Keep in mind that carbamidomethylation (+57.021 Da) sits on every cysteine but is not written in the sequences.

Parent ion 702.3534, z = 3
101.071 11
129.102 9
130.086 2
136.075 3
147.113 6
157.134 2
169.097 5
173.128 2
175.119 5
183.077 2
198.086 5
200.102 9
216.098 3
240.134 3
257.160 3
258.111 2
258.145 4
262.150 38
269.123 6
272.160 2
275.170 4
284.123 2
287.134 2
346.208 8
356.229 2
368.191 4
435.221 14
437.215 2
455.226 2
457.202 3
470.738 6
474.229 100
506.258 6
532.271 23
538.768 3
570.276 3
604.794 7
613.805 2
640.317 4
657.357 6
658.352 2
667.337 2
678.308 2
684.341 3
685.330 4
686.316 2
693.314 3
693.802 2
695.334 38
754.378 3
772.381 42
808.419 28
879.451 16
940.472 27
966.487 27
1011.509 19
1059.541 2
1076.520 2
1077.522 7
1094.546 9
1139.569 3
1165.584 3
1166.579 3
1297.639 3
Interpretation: KVQETADPAAQSAIYGEAQK (confident, 99%)
Modifications: none
Theoretical neutral mass: 2104.0437 Da
Share of listed intensity explained: 69%
Neutral mass: 2104.038 Da
Fragment annotation:
101.07  imm. Q
129.10  y1-18
130.09  y1-17
136.08  imm. Y
147.11  y1
169.10  internal PA
198.09  internal QS-18
200.10  internal AQ
216.10  internal QS
240.13  internal PAA
257.16  y2-18
258.15  y2-17
269.12  internal AQS-18
272.16  internal SAI
275.17  y2
284.12  internal ADP
287.13  internal AQS
346.21  y3
356.23  b3
368.19  internal PAAQ
435.22  b8(2+)
455.23  internal PAAQS
470.74  b9(2+)
506.26  b10(2+)
532.27  y5
538.77  y10-18(2+)
604.79  b12-18(2+)
613.81  b12(2+)
640.32  b13-18(2+)
657.36  b6
667.34  y13(2+)
678.31  y6-17
695.33  y6
754.38  b7-18
772.38  b7
808.42  y7
879.45  y8
940.47  b9
966.49  y9
1011.51  b10
1077.52  y10-17
1094.55  y10
1139.57  b11
1165.58  y11
1166.58  y11 M+1
1297.64  b13

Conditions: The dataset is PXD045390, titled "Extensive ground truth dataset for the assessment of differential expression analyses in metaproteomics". Peptides were generated by digestion with trypsin. Fragmentation by HCD; spectra measured on Orbitrap Exploris 480.